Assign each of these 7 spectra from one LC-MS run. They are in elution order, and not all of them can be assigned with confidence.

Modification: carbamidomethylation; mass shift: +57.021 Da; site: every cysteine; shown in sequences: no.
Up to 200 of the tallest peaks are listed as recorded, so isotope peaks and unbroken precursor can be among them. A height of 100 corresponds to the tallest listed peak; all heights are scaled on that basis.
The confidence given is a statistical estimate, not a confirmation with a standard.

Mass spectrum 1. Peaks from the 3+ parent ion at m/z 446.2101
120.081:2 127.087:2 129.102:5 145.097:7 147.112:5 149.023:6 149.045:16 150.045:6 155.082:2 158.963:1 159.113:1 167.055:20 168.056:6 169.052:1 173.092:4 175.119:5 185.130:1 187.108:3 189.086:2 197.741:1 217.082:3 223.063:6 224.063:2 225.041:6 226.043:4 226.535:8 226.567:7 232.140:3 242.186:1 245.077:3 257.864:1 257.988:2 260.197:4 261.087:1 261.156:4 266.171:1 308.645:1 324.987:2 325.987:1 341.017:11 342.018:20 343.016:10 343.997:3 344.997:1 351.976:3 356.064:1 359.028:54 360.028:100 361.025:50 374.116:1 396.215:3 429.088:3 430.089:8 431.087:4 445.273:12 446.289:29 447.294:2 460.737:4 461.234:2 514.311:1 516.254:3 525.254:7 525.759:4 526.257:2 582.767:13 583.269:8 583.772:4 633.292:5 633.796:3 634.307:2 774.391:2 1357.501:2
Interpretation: ATDEEMESLRR (confidence 0.90)
Elemental formula: C52H89N17O22S; Calculated monoisotopic mass: 1335.6089 Da; Precursor mass error: -0.3 ppm; Stretches of unproven order: M6-E7, S8-R10
Ion assignments: 582.767 [y9²⁺], 583.269 [y9²⁺ iso1], 525.254 [y8²⁺], 145.097 [a2], 175.119 [y1], 633.292 [y10²⁺], 525.759 [y8²⁺ iso1], 583.772 [y9²⁺ iso2], 460.737 [y7²⁺], 173.092 [b2], 633.796 [y10²⁺ iso1], 396.215 [y6²⁺], 516.254 [y8-H2O²⁺], 155.082 [b2-H2O], 526.257 [y8²⁺ iso2], 774.391 [y6-NH3], 461.234 [y7²⁺ iso1], 514.311 [y4-NH3], 266.171 [y4²⁺]

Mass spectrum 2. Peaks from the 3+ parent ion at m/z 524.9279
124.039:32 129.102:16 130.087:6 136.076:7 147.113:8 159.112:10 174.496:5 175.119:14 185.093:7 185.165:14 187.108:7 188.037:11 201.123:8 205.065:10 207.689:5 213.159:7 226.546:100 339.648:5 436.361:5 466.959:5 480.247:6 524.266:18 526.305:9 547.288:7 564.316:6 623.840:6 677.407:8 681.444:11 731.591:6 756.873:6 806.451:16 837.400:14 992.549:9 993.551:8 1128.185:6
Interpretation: GM[+15.9949]SSTTSVEINFKR (confidence 0.90)
Elemental formula: C65H109N19O24S; Calculated monoisotopic mass: 1571.7614 Da; Precursor mass error: +0.3 ppm; Stretches of unproven order: G1-M2, S3-T6, S7-V8, N11-K13
Ion assignments: 806.451 [y6], 175.119 [y1], 205.065 [b2], 992.549 [y8], 677.407 [y5], 993.551 [y8 iso1], 564.316 [y4]

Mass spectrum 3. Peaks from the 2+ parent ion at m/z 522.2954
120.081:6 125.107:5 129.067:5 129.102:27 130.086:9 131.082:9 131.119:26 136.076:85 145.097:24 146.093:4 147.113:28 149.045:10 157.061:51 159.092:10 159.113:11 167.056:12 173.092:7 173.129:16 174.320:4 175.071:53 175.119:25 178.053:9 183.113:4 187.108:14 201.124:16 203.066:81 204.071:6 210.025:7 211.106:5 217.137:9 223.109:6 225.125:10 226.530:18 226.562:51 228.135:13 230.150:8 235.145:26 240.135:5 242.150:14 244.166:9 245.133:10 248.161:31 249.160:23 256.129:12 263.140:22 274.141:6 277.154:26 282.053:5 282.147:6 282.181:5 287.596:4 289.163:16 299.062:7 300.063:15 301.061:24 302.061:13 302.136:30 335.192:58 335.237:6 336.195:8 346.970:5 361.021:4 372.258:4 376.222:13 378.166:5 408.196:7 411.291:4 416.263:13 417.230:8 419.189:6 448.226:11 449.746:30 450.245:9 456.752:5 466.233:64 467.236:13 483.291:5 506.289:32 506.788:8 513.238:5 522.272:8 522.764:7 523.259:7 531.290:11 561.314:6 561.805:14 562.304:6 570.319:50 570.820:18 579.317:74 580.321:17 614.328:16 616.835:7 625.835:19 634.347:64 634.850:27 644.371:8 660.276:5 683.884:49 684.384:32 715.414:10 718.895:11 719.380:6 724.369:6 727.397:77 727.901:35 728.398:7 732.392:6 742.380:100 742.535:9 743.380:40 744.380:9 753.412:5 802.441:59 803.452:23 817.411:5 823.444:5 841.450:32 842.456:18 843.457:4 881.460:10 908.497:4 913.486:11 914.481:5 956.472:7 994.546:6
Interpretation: LQSALDLQR (confidence 0.45); alternatively LQSAIDLQR (confidence 0.45)
The I/L forms fit the peaks equally well.
Ion assignments for the first candidate: 802.441 [y7], 175.119 [y1], 242.150 [b2], 416.263 [y3], 913.486 [y8-NH3], 531.290 [y4], 225.125 [b2-NH3], 715.414 [y6], 644.371 [y5], 456.752 [y8-H2O²⁺]
Probably mixed in: SDVYIMSTK (2+), giving 147.113 [y1], 203.066 [b2], 248.161 [y2], 302.136 [b3], 335.192 [y3], 466.233 [y4], 579.317 [y5], 742.380 [y6], 841.450 [y7], 956.472 [y8]

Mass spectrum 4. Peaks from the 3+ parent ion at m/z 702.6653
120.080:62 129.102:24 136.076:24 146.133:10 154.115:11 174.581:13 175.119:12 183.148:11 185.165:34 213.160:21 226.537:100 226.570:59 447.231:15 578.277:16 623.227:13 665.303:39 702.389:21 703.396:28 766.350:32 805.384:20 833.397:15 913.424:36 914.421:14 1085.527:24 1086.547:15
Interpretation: VLADGTYATETAFTSMSNAR (confidence 0.90)
Elemental formula: C89H140N24O33S; Calculated monoisotopic mass: 2104.9735 Da; Precursor mass error: +0.3 ppm; Stretches of unproven order: V1-L2, A3-A12, S17-A19
Ion assignments: 120.080 [Imm-F], 665.303 [y6], 913.424 [y8], 185.165 [a2], 766.350 [y7], 136.076 [Imm-Y], 213.160 [b2], 578.277 [y5], 447.231 [y4], 914.421 [y8 iso1], 175.119 [y1]

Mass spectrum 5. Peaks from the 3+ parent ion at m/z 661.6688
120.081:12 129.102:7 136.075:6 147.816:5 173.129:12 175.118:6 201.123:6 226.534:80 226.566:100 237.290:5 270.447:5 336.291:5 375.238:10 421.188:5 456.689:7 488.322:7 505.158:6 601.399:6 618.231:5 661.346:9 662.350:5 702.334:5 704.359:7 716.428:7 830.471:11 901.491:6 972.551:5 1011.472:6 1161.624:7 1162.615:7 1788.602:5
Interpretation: VPDSHADFAAAANDLISIR (confidence 0.90)
Elemental formula: C86H135N25O29; Calculated monoisotopic mass: 1981.9858 Da; Precursor mass error: -0.6 ppm; Stretches of unproven order: V1-A10, S17-I18
Ion assignments: 120.081 [Imm-F], 830.471 [y7], 375.238 [y3], 488.322 [y4], 716.428 [y6], 175.118 [y1], 601.399 [y5], 1011.472 [b10], 972.551 [y9]

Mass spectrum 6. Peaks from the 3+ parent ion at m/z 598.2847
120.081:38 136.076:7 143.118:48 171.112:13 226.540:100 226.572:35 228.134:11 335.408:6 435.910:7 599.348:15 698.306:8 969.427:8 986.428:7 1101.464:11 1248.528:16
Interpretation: GIGGLFFDDLSEEEHK (confidence 0.90)
Elemental formula: C80H117N19O28; Calculated monoisotopic mass: 1791.8315 Da; Precursor mass error: +0.4 ppm; Stretches of unproven order: G1-I2, G4-L5, D9-K16
Ion assignments: 143.118 [a2], 120.081 [Imm-F], 1248.528 [y10], 171.112 [b2], 228.134 [b3], 1101.464 [y9], 969.427 [y8-NH3], 698.306 [y11²⁺], 986.428 [y8]

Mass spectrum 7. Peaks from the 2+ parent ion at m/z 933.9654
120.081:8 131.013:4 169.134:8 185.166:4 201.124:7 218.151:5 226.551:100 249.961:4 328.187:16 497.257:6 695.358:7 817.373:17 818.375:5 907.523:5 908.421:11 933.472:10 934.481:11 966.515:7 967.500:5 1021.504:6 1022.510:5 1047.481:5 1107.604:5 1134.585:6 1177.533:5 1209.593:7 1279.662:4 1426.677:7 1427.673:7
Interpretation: VLDIGCGWGTLCAFVAK (confidence 0.90)
Elemental formula: C84H131N21O23S2; Calculated monoisotopic mass: 1865.9168 Da; Precursor mass error: -0.3 ppm; Stretches of unproven order: V1-D3, G5-W8, G9-L11, C12-V15, A16-K17
Ion assignments: 328.187 [b3], 120.081 [Imm-F], 201.124 [y2-NH3], 695.358 [y6], 1426.677 [y13], 966.515 [y9], 1427.673 [y13 iso1], 1134.585 [y10-H2O], 218.151 [y2], 185.166 [a2]

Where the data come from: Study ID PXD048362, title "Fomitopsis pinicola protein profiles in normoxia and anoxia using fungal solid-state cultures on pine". Taxon: Fomitopsis pinicola. Proteins run briefly into SDS-PAGE, excised as a single band, trypsin digested; peptides analysed by LC-MS/MS on an Orbitrap (Q-Exactive HF / Exploris 480). Digest: trypsin. Recorded on Orbitrap Exploris 480.